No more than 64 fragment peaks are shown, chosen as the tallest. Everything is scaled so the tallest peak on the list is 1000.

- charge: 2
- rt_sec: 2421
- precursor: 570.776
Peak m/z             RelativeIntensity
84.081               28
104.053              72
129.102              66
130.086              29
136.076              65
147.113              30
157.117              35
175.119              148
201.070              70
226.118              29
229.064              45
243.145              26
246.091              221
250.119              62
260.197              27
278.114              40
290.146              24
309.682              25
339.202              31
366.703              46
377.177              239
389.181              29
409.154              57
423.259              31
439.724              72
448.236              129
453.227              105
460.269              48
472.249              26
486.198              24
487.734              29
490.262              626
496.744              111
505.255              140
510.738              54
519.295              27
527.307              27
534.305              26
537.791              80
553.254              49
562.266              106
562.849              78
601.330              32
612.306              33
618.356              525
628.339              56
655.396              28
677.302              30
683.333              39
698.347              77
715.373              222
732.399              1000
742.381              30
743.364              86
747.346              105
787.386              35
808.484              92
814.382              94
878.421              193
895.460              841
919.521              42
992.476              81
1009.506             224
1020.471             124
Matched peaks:
y1: 175.119
y2: 290.146
y3: 377.177
y4: 490.262
y5: 618.356
y5^2: 309.682
y6: 732.399
y6^2: 366.703
y7: 895.460
y7^2: 448.236
y8: 1009.506
y8^2: 505.255
b2: 246.091
b3: 409.154
y4-H2O: 472.249
y5-NH3: 601.330
y6-NH3: 715.373
y7-NH3^2: 439.724
y8-NH3: 992.476
y8-NH3^2: 496.744
b2-NH3: 229.064
b6-NH3: 747.346
parent-NH3^2: 562.266
internal NK: 243.145
internal NY-CO: 250.119
internal NY: 278.114
internal YNKL: 519.295
imm. K-NH3: 84.081
imm. M: 104.053
imm. Y: 136.076
Sequences that fit:
1. MNYNKLSDR	0.99
Modifications: none | Theoretical neutral mass: 1139.5393 Da | Matched intensity: 74% | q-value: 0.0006 | Source protein: Prolargin (Prelp, Q9JK53) | Measured neutral mass: 1139.537 Da | Residues whose order the peaks leave open: none

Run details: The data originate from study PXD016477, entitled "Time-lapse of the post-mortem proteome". Sample species: Mus musculus. Sample conditions: strain: CBB6F1; material: mandible (dentary); genotype: wild type; treatment: post-mortem at 21 °C; time: 24 h post-mortem. Protease used: trypsin. Instrument of acquisition: Q Exactive.